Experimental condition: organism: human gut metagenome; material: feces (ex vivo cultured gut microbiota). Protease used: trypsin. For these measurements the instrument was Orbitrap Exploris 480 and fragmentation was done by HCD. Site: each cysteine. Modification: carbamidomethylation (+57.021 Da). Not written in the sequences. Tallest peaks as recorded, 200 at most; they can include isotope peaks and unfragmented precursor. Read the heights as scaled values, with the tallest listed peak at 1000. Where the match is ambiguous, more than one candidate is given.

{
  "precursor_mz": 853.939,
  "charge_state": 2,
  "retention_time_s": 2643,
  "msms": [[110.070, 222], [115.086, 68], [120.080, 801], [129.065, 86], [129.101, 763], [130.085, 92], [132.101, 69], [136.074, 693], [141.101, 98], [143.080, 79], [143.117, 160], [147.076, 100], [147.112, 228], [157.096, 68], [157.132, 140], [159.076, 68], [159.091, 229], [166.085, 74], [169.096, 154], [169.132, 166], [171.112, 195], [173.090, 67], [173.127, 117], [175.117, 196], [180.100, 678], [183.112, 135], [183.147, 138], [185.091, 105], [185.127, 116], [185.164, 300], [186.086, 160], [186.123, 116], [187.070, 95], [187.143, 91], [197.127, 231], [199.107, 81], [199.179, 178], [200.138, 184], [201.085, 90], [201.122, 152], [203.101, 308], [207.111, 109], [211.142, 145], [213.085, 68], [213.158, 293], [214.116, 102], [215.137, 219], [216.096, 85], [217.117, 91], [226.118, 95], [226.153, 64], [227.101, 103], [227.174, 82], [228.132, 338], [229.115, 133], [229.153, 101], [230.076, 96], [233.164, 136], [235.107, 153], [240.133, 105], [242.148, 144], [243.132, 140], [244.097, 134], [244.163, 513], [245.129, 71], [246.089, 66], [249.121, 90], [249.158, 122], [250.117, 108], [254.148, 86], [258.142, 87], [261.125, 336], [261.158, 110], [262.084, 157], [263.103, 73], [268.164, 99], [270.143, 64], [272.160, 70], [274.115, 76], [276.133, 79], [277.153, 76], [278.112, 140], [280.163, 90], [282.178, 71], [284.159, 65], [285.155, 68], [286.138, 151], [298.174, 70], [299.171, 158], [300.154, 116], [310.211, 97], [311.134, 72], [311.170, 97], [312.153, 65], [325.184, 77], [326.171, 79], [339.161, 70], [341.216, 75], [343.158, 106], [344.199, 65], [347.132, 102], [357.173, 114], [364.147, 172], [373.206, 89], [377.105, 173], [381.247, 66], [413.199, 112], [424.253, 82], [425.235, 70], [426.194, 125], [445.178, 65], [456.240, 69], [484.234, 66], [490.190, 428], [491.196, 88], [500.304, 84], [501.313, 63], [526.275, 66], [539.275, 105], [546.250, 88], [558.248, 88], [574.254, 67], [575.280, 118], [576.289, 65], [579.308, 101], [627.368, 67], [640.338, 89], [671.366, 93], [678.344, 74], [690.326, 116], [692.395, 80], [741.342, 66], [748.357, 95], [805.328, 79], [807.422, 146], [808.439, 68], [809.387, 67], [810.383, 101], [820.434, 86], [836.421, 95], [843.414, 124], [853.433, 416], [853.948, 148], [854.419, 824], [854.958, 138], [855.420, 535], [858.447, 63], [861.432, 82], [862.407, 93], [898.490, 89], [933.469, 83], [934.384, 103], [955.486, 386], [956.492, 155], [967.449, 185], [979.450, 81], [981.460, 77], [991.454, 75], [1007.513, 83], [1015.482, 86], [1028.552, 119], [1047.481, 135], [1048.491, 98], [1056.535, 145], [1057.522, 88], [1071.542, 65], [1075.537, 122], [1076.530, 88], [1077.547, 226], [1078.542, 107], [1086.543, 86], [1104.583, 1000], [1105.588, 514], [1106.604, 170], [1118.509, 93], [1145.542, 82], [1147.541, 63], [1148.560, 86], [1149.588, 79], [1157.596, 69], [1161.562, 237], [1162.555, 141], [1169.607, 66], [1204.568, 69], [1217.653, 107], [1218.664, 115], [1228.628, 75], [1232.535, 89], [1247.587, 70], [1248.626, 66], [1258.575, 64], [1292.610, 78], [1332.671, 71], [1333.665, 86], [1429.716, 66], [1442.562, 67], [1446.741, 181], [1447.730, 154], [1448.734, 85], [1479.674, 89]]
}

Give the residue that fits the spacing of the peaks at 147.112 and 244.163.
A gap of 97.051 fits proline (P), residue mass 97.053.

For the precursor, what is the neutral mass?
1705.863 Da; that is (m/z − 1.00728) times 2.

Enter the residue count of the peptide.
Peptide length = 15 residues.

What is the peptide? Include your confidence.
1) LM(ox)NDLPTVDLSTFPK (0.99)

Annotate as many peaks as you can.
1104.583 [y10], 120.080 [imm(F)], 129.101 [y1-H2O], 1105.588 [y10 M+1], 244.163 [y2], 490.190 [b4], 261.125 [b2], 197.127 [b2-CH4SO], 147.112 [y1], 1446.741 [y13], 807.422 [y7], 426.194 [b4-CH4SO], 413.199 [int(PTVD)], 343.158 [int(NDL)], 539.275 [b5-CH4SO], 579.308 [y5], 311.170 [b3-CH4SO], 130.085 [y1-NH3], 280.163 [int(PTV-H2O)], 491.196 [b4 M+1], 692.395 [y6], 326.171 [int(DLP)], 298.174 [int(PTV)], 1429.716 [y13-NH3], 226.153 [y2-H2O]

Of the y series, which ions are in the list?
y1, y2, y5, y6, y7, y10 and y13.